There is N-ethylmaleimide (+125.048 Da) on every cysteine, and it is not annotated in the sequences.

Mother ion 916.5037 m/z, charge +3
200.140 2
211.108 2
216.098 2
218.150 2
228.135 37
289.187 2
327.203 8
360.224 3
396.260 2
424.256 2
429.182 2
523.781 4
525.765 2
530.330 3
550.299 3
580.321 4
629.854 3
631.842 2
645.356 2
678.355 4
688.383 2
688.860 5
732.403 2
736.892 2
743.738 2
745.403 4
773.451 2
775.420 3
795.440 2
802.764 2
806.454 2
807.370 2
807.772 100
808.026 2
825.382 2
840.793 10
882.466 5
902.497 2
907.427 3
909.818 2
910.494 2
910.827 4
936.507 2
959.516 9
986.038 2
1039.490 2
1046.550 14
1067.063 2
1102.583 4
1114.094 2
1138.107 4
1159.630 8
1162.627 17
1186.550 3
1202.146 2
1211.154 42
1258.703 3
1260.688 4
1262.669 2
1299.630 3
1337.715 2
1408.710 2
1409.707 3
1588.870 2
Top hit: INVPPQQVQKDEIVISGEKDAVAAAK (confident)
PTMs: none
Elemental formula: C120H203N33O40
Mass error: +1.0 ppm
Backbone bonds with an ion: 18 of 25
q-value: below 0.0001
Source protein: Drosophila dodeca-satellite protein 1 (Dp1, Q9U982)
Species: Drosophila melanogaster
Annotated peaks: 218.150 -> y2, 289.187 -> y3, 360.224 -> y4, 530.330 -> y6, 645.356 -> y7, 773.451 -> y8, 902.497 -> y9, 959.516 -> y10, 1046.550 -> y11, 523.781 -> y11 2+, 1159.630 -> y12, 580.321 -> y12 2+, 1258.703 -> y13, 629.854 -> y13 2+, 936.507 -> y18 2+, 986.038 -> y19 2+, 1114.094 -> y21 2+, 1162.627 -> y22 2+, 1211.154 -> y23 2+, 807.772 -> y23 3+, 1260.688 -> y24 2+, 840.793 -> y24 3+, 228.135 -> b2, 327.203 -> b3, 424.256 -> b4, 688.860 -> b12 2+, 745.403 -> b13 2+, 1588.870 -> b14, 1202.146 -> y23-H2O 2+, 211.108 -> b2-NH3, 736.892 -> b13-NH3 2+, 200.140 -> a2, 396.260 -> a4, 910.494 -> precursor-H2O 3+, 910.827 -> precursor-NH3 3+, 550.299 -> PPQQV internal, 678.355 -> PPQQVQ internal

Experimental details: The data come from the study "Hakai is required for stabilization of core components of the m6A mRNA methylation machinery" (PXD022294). The specimen is from Drosophila melanogaster. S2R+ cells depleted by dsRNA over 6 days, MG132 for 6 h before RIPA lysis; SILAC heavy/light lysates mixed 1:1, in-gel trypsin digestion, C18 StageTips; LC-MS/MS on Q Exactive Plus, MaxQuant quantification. Conditions of this sample: strain: S2R+; material: cells; genotype: control knockdown (lacZ dsRNA). Digested with trypsin. Note that the data were acquired on Q Exactive Plus with HCD fragmentation.